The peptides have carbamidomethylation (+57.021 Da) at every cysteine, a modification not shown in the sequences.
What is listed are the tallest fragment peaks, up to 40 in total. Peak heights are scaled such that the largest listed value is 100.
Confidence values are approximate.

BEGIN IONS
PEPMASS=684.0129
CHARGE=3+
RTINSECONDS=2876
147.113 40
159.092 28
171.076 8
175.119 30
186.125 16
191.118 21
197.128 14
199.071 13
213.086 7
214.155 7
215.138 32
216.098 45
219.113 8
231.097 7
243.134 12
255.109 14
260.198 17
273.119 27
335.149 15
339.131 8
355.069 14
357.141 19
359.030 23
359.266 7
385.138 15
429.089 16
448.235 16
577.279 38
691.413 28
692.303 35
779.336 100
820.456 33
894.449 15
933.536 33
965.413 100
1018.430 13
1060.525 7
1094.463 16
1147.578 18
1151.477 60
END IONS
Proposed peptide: GTNDMKEQNVLETLSSKR
Chance of being right: 90%
PTMs: none
Calculated monoisotopic mass: 2049.0161 Da
Bond coverage: 6 of 17
Protein match: T-complex protein 1 subunit epsilon (DPMN_078867, A0A9D3YRZ6)
Residues: 497-514
Residues whose order the peaks leave open: G1-N3, D4-N9, T13-K17
Peaks accounted for: 820.456 y7, 933.536 y8, 175.119 y1, 691.413 y6, 273.119 b3, 255.109 b3-18, 1018.430 b9

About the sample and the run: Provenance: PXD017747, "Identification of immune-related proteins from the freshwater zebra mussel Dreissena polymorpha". The origin of the sample is Dreissena polymorpha. Cleaved with trypsin. Acquisition instrument: Q Exactive HF.